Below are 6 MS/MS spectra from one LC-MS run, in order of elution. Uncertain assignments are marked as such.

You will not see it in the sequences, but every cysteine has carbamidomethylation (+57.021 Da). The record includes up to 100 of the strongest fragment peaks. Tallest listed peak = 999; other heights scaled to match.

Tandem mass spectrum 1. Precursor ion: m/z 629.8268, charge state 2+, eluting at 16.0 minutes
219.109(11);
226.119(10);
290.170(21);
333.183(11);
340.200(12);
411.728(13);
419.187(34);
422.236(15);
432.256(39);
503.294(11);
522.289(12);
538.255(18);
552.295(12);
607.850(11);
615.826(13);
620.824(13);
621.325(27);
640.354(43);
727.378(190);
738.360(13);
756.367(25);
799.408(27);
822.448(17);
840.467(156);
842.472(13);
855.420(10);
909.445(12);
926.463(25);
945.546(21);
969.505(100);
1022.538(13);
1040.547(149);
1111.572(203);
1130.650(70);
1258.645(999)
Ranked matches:
  FAAEISHAVSAR - 99%
Calculated monoisotopic mass: 1257.6466 Da
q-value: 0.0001
Assignments: 1258.645 precursor, 1111.572 y11, 727.378 y7, 840.467 y8, 1040.547 y10, 969.505 y9, 640.354 y6, 432.256 y4, 419.187 b4, 621.325 precursor-NH3++, 926.463 b9, 756.367 b7, 822.448 y8-H2O, 620.824 precursor-H2O++, 1022.538 y10-H2O, 411.728 y8-H2O++, 738.360 b7-H2O, 503.294 y5, 219.109 b2, 333.183 y3

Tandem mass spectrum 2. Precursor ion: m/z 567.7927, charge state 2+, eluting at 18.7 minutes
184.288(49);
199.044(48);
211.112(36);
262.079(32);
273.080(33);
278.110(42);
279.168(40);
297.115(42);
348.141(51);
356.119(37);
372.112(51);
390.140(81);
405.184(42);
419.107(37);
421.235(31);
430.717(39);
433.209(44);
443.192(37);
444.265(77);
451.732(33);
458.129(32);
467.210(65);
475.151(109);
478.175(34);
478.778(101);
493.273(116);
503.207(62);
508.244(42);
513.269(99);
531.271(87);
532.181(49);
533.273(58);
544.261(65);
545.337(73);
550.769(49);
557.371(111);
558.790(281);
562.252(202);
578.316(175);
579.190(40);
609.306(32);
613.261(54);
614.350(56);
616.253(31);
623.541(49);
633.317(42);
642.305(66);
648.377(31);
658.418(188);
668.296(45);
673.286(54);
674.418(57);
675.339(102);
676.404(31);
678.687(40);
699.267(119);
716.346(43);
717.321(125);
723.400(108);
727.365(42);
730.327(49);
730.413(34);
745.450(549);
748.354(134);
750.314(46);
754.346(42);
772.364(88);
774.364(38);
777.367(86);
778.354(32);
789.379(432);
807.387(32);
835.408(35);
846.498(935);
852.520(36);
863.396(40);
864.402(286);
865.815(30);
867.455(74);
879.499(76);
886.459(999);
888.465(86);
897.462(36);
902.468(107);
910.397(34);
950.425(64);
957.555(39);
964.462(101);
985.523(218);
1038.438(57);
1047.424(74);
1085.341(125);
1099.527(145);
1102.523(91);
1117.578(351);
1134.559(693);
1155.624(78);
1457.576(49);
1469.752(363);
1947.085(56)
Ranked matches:
  CQTSTLVGLR - 45%
  other - 55%
Assignments: 846.498 y8, 745.450 y7, 558.790 precursor-H2O++, 658.418 y6, 557.371 y5, 478.778 y9-H2O++, 772.364 b7-H2O, 390.140 b3, 673.286 b6-H2O

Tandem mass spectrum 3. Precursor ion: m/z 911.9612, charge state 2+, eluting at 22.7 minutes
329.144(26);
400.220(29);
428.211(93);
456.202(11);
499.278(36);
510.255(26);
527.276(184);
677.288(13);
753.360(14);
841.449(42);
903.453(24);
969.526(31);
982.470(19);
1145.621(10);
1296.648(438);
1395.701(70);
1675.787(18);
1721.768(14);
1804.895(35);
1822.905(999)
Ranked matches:
  VDNVVPETQPITNGPSR - 90%
Calculated monoisotopic mass: 1821.9221 Da
Assignments: 1296.648 y12, 527.276 b5, 428.211 b4, 1395.701 y13, 841.449 y8, 969.526 y9, 400.220 a4, 510.255 b5-NH3, 329.144 b3, 903.453 precursor-NH3++, 982.470 b9, 753.360 b7

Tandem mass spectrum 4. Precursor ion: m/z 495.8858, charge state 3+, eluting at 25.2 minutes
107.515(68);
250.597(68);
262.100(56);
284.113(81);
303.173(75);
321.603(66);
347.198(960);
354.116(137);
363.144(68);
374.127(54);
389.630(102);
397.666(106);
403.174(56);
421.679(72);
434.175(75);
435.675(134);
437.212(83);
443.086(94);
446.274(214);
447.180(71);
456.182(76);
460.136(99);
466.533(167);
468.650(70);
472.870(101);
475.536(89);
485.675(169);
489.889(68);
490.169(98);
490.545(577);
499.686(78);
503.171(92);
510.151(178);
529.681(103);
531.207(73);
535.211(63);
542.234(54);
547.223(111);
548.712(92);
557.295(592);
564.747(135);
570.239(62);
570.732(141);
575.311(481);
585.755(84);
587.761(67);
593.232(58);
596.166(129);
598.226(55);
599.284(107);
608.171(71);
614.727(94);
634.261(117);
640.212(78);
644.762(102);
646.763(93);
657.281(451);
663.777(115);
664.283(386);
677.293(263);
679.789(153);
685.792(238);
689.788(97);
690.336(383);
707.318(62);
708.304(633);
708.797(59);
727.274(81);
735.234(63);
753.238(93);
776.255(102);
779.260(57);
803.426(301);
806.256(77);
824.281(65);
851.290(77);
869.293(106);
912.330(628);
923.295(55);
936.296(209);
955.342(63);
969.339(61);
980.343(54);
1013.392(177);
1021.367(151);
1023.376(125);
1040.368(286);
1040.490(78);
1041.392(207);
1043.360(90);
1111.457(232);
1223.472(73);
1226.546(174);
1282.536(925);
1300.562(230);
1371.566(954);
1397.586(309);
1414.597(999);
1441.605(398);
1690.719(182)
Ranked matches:
  AGGETLTIDEVATR with an iron(III) ion in place of three protons (+52.911 Da); the site is not settled - 90%
Assignments: 1414.597 y13, 347.198 y3, 1282.536 y11-H2O, 557.295 y5-H2O, 575.311 y5, 690.336 y6, 1397.586 y13-NH3, 803.426 y7, 1040.368 b10, 1300.562 y11, 446.274 y4, 489.889 precursor-H2O+++

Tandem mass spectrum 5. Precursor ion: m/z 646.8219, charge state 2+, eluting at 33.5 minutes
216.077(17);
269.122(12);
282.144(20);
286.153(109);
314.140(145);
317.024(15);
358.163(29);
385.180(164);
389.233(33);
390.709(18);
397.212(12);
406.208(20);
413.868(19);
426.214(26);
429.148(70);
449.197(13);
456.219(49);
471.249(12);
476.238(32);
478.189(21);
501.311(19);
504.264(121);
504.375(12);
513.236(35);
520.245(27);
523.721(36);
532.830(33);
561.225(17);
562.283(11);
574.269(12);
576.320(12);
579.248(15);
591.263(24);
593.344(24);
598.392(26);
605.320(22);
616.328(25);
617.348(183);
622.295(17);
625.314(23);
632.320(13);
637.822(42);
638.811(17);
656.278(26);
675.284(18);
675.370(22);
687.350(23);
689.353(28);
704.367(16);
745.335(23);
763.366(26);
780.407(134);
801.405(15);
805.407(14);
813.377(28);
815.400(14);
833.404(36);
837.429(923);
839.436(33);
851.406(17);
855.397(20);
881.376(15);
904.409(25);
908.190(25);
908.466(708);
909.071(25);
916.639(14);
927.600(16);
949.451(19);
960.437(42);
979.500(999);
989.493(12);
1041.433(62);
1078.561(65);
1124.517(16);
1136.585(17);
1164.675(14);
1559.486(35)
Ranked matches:
  (+43.01)-GGGVAAGYLDLEK - 85%
  other - 15%
Calculated monoisotopic mass: 1291.6408 Da
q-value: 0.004
Assignments: 979.500 y9, 837.429 y7, 908.466 y8, 617.348 y5, 385.180 b5, 314.140 b4, 780.407 y6, 504.264 y4, 1078.561 y10, 456.219 b6, 637.822 precursor-H2O++, 513.236 b7, 389.233 y3, 904.409 b10, 390.709 y6++, 449.197 int GYLD

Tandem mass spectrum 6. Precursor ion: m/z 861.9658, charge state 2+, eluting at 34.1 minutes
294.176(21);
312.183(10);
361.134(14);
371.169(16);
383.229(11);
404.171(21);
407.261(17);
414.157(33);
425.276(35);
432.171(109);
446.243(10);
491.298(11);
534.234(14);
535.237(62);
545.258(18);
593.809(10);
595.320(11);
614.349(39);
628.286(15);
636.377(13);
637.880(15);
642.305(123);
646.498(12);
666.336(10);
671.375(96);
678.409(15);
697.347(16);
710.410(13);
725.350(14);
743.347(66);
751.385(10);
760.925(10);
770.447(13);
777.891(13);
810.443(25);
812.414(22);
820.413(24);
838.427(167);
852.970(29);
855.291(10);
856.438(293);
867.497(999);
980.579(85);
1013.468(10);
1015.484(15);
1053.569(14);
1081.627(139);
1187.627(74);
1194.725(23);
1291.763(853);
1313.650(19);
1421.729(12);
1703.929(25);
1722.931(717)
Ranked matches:
  SDTGAPITIPVGPATLGR - 99%
Calculated monoisotopic mass: 1721.9312 Da
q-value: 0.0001
Assignments: 867.497 y9, 1291.763 y13, 1722.931 precursor, 856.438 b9, 838.427 b9-H2O, 1081.627 y11, 642.305 b7, 432.171 b5, 671.375 y7, 980.579 y10, 743.347 b8, 614.349 y6, 425.276 int PITI, 414.157 b5-H2O, 852.970 precursor-H2O++, 1194.725 y12, 404.171 a5, 637.880 y13-NH3++, 361.134 b4, 725.350 b8-H2O, 770.447 y8, 710.410 y15++, 383.229 int APIT, 760.925 y16++

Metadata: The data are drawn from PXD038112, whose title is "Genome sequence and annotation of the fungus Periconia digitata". organism=Periconia digitata. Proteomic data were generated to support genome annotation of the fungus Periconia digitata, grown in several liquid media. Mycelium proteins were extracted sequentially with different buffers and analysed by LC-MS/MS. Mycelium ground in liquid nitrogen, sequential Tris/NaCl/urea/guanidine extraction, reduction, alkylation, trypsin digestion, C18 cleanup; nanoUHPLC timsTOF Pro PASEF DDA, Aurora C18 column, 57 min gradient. The sample: strain: Y3 (CNCM I-4278); material: mycelium. Protease: trypsin. Instrument used: timsTOF Pro.